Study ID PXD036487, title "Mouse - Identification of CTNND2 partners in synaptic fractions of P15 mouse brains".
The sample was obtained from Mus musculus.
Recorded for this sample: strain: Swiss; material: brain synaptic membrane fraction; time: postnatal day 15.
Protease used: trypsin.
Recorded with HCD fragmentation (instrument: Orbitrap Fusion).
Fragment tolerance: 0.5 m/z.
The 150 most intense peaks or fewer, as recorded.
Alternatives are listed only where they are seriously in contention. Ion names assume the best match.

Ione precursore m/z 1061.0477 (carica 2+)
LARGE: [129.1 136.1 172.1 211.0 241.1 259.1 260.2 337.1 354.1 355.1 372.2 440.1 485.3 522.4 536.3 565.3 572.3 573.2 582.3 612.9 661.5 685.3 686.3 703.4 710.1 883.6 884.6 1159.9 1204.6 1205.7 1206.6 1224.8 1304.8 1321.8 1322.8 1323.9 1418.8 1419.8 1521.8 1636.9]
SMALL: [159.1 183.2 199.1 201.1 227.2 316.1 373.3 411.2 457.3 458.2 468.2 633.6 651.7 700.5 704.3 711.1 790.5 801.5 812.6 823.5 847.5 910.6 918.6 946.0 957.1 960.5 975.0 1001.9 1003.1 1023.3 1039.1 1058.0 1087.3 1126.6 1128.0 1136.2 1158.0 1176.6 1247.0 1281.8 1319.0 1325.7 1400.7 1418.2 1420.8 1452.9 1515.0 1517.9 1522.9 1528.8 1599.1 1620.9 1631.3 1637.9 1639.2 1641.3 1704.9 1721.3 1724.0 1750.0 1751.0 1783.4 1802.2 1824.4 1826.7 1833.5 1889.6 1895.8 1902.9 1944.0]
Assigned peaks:
m/z 260.2: y_2 +LK
m/z 373.3: y_3 +L
m/z 883.6: y_8
m/z 1224.8: y_11 +PED
m/z 612.9: y_11++
m/z 1321.8: y_12 +P
m/z 661.5: y_12++
m/z 1418.8: y_13 +P
m/z 710.1: y_13++
m/z 1521.8: y_14 +C
m/z 1636.9: y_15 +D
m/z 1750.0: y_16 +L
m/z 172.1: b_2 +NG
m/z 259.1: b_3 +S
m/z 372.2: b_4 +L
m/z 485.3: b_5 +L
m/z 703.4: b_7 +DC
m/z 1620.9: b_16
m/z 129.1: y_1-H2O
m/z 1304.8: y_12-NH3
m/z 1400.7: y_13-H2O
m/z 241.1: b_3-H2O
m/z 354.1: b_4-H2O
m/z 468.2: b_5-NH3
m/z 582.3: b_6-H2O
m/z 685.3: b_7-H2O
m/z 457.3: a_5
m/z 572.3: y_5 or a_6
m/z 704.3: b_7 iso1
m/z 884.6: y_8 iso1
m/z 1322.8: y_12 iso1
m/z 1419.8: y_13 iso1
m/z 1522.9: y_14 iso1
m/z 1637.9: y_15 iso1
m/z 1751.0: y_16 iso1
Possible identities: {"NGSLLDCPPPEDPTIAQLLK": "99%"}
Mods: none
Elemental formula: C93H153N23O31S
Precursor error: -0.7 ppm
Cleavages seen: 12 of 19
Observed mass: 2120.081 Da
Stretches of unproven order: N1-G2, P10-D12, P13-A16, L19-K20